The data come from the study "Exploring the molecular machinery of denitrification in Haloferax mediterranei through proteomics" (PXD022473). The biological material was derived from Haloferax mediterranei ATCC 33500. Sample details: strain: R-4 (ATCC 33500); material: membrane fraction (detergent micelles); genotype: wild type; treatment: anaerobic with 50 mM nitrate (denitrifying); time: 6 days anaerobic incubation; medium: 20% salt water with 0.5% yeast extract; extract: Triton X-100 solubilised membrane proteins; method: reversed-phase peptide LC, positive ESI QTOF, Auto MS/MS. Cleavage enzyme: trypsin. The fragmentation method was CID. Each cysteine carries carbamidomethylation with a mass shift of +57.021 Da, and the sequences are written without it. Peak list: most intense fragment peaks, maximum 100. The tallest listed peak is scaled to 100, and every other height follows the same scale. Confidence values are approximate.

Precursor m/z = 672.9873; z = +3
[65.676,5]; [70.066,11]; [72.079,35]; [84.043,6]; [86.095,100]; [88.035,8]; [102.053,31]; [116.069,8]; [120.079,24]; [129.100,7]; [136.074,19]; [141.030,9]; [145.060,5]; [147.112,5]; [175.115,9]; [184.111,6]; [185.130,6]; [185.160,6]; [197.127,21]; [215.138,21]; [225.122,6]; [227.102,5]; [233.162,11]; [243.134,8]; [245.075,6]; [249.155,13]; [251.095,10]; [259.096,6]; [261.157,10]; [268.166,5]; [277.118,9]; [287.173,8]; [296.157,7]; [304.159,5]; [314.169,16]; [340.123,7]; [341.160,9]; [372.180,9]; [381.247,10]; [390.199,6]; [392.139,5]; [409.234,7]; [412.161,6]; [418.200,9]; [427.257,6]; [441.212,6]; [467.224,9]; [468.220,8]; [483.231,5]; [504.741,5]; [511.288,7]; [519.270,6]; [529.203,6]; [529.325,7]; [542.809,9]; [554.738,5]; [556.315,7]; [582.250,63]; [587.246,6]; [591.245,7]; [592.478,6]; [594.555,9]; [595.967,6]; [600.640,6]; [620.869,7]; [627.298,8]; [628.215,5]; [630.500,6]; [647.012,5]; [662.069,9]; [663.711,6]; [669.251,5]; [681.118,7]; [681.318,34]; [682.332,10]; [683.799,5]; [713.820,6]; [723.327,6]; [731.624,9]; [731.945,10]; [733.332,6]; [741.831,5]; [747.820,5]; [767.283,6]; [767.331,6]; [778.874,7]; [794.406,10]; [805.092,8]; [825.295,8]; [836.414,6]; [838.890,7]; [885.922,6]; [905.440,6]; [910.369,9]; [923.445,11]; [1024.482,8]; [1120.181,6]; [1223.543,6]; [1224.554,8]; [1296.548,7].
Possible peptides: {"EIALFFDEEELVDYER": 0.99}
PTMs: none | Elemental formula: C92H133N19O32 | Calculated monoisotopic mass: 2015.9364 Da | Mass error: +1.8 ppm | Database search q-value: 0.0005 | Organism: Haloferax mediterranei | Precursor neutral mass: 2015.940 Da
Peak assignments: 304.159 -> y2, 467.224 -> y3, 582.250 -> y4, 681.318 -> y5, 341.160 -> y5^2, 794.406 -> y6, 923.445 -> y7, 1296.548 -> y10, 243.134 -> b2, 314.169 -> b3, 427.257 -> b4, 836.414 -> b7, 1223.543 -> b10, 905.440 -> y7-H2O, 225.122 -> b2-H2O, 296.157 -> b3-H2O, 556.315 -> b5-H2O, 102.053 -> a1, 215.138 -> a2, 245.075 -> internal-DE, 261.157 -> internal-LF, 72.079 -> imm V, 84.043 -> imm E-H2O, 86.095 -> imm L/I, 120.079 -> imm F, 136.074 -> imm Y, 1224.554 -> b10+i